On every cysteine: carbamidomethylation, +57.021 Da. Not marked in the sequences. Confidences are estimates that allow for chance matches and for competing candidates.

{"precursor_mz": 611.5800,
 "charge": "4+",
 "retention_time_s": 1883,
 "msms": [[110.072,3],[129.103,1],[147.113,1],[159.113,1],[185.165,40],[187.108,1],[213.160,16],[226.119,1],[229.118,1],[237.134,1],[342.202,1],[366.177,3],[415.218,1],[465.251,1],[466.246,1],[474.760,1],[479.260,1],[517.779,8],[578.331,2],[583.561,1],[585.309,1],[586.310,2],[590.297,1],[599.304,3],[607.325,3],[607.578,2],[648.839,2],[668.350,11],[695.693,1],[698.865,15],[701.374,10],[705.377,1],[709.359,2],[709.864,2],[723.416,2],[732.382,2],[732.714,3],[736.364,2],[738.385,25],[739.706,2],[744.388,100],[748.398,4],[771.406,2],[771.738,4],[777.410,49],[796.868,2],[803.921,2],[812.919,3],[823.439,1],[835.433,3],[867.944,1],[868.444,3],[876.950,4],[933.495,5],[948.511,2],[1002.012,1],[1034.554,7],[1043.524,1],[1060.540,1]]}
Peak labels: 147.113 = y1 | 1034.554 = y8 | 517.779 = y8 2+ | 586.310 = y9 2+ | 698.865 = y11 2+ | 466.246 = y11 3+ | 748.398 = y12 2+ | 812.919 = y13 2+ | 876.950 = y14 2+ | 933.495 = y15 2+ | 1002.012 = y16 2+ | 668.350 = y16 3+ | 701.374 = y17 3+ | 744.388 = y18 3+ | 777.410 = y19 3+ | 213.160 = b2 | 342.202 = b3 | 578.331 = b5 | 948.511 = b8 | 474.760 = b8 2+ | 705.377 = b12 2+ | 129.103 = y1-H2O | 803.921 = y13-H2O 2+ | 867.944 = y14-H2O 2+ | 868.444 = y14-NH3 2+ | 185.165 = a2 | 607.325 = precursor-NH3 4+ | 226.119 = int(PQ) | 229.118 = int(VE) | 237.134 = int(VH) | 366.177 = int(EVH) | 479.260 = int(EVHL) | 110.072 = imm H | 607.578 = precursor-NH3 4+ 13C
Call: LVEVHLQEVPQHPELQKYEK (99%)
Modifications: none | Monoisotopic mass: 2442.2907 Da | Intensity explained: 82% | Bond coverage: 12 of 19 | Measured neutral mass: 2442.291 Da | Order taken from the database: P10-Q11, P13-E19

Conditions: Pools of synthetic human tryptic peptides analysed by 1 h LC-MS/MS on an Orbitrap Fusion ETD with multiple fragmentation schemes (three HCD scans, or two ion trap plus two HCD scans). Sample conditions: run type: standard. The method of fragmentation was HCD. Sample: chemically synthesised peptides.